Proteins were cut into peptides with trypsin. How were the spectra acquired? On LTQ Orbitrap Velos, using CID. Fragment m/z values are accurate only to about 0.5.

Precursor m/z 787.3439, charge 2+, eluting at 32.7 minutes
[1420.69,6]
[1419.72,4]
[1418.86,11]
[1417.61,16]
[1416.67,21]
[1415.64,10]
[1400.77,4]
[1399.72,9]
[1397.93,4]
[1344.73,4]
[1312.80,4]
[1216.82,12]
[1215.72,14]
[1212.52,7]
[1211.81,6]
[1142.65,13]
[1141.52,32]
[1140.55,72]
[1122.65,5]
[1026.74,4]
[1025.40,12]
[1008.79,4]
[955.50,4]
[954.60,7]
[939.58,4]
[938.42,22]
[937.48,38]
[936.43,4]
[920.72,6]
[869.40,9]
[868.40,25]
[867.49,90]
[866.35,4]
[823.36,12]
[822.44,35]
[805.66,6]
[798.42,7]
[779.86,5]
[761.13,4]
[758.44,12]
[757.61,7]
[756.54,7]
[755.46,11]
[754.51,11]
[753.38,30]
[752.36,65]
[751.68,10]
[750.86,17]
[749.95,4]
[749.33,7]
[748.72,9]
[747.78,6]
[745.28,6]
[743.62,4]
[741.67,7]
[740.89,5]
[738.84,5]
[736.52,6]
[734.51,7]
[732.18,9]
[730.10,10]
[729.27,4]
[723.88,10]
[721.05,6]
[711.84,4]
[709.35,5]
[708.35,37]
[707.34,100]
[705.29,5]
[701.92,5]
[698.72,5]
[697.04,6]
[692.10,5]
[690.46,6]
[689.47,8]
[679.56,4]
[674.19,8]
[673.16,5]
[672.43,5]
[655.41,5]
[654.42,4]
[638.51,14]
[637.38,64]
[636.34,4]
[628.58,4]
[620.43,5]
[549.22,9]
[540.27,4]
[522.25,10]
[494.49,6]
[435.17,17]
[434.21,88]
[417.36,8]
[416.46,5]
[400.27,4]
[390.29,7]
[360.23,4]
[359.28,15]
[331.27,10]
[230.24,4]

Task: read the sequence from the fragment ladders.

The precursor has m/z 787.3439 and charge 2+, which gives a neutral mass of 1572.673 Da.

y ions in order from the C-terminus, measured from water plus a proton (19.018):
y? 434.21: +415.19 = a gap of unknown composition
y? 549.22: +115.01 = D
y? 620.43: +71.21 = A
y? 707.34: +86.91 = S
y? 822.44: +115.10 = D
y? 937.48: +115.04 = D
y? 1215.72: +278.24 = maybe D + Y, or F + M, or M + M(+15.99); order not shown
The whole peptide (MH+) lies 357.96 above the last y ion, matching E with the terminal +229.16

b ladder (N-terminus first), start = proton (1.007):
b1 359.28: +358.27 = E with the terminal +229.16
b2 522.25: +162.97 = Y
b3 637.38: +115.13 = D
b4 752.36: +114.98 = D
b5 867.49: +115.13 = D
b6 954.60: +87.11 = S
b7 1025.40: +70.80 = A
b8 1140.55: +115.15 = D
b? 1399.72: +259.17 = maybe C(+57.02) + V, or M + Q; order not shown
Between the last b ion and the whole peptide (MH+ - H2O): 155.95 = R

Together the steps give (tmt)-EYDDDSAD[gap 259.17]R, with each open stretch written as its mass.

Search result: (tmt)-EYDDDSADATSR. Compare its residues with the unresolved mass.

- ATS: calculated 259.117, observed 259.17
Whole peptide: calculated 1572.674 Da, measured 1572.673.

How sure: 99%
Peak labels:
331.27	a1
359.28	b1
360.23	b1 13C
417.36	y4-NH3
434.21	y4
435.17	y4 13C
494.49	a2
522.25	b2
549.22	y5
620.43	y6
637.38	b3
638.51	b3 13C
689.47	y7-H2O
707.34	y7
708.35	y7 13C
734.51	b4-H2O
752.36	b4
753.38	b4 13C
822.44	y8
823.36	y8 13C
867.49	b5
868.40	b5 13C
936.43	b6-H2O
937.48	y9
938.42	y9 13C
954.60	b6
955.50	b6 13C
1025.40	b7
1140.55	b8
1141.52	b8 13C
1215.72	y11
1216.82	y11 13C
1399.72	b11
1400.77	b11 13C